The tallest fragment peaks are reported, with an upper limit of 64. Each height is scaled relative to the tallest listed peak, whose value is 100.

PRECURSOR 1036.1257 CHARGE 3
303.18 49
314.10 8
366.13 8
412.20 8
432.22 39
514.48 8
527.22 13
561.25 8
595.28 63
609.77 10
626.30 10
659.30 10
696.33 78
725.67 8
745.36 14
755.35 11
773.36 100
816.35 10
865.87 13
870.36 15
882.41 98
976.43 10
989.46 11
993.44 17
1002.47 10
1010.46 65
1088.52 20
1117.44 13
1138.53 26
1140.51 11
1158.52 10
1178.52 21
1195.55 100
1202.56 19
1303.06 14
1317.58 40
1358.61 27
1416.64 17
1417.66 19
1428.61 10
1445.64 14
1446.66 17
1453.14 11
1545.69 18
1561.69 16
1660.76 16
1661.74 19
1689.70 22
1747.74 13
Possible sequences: {"VNWENRYINDLEDSYGQQWTYEQR": 0.90}
Modified residues: none | Formula: C137H192N38O46 | Calculated mass: 3105.3853 Da | Bond coverage: 11 of 23 | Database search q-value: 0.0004 | Observed mass: 3105.355 Da | Residues whose order the peaks leave open: V1-L11, E12-D13, Q23-R24
Peak assignments: y2 = 303.18, y3 = 432.22, y4 = 595.28, y5 = 696.33, y6 = 882.41, y7 = 1010.46, y8 = 1138.53, y9 = 1195.55, y10 = 1358.61, y11 = 1445.64, y13 = 1689.70, b11 = 1417.66, b13 = 1661.74, y7-17 = 993.44, y8-17(2+) = 561.25, y9-17 = 1178.52, y11-17 = 1428.61, b16-17(2+) = 976.43

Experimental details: The biological source of the sample is Bos taurus. Digestion protease: trypsin. Acquisition instrument: Q Exactive HF.